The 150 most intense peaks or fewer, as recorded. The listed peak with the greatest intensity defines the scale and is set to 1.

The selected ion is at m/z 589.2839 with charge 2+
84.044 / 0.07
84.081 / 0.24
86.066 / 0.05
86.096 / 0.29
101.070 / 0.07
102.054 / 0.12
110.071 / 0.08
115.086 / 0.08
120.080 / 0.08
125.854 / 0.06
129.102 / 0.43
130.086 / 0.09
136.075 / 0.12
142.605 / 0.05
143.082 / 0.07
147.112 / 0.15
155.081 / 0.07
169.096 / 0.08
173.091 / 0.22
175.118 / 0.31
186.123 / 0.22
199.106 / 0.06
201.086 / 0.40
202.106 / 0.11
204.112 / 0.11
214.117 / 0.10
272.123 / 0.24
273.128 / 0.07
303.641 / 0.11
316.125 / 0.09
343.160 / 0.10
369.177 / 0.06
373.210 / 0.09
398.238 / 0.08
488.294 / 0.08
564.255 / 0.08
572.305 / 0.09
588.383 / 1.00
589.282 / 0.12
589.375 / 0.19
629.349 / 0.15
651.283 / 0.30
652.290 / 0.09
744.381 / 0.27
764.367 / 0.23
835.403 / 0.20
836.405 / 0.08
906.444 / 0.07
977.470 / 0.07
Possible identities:
- AEAAALSTQC(cam)R	0.99
Chemical formula: C46H80N16O18S
Monoisotopic mass: 1176.5557 Da
Bond coverage: 7 of 10
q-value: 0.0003
Organism: Homo sapiens
Marked peaks: [(84.044, "immonium E-H2O"), (86.096, "immonium L/I"), (101.070, "immonium Q"), (102.054, "immonium E"), (115.086, "AA-CO internal"), (143.082, "AA internal"), (173.091, "a2"), (175.118, "y1"), (201.086, "b2"), (214.117, "AAA internal"), (272.123, "b3"), (273.128, "b3 isotope"), (343.160, "b4"), (564.255, "y4"), (589.282, "prec++"), (651.283, "y5"), (652.290, "y5 isotope"), (764.367, "y6"), (835.403, "y7"), (836.405, "y7 isotope"), (906.444, "y8"), (977.470, "y9")]

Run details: Species listed for the study: Caenorhabditis elegans and Homo sapiens. Digestion protease: trypsin. Note that the data were acquired on Q Exactive HF with HCD fragmentation.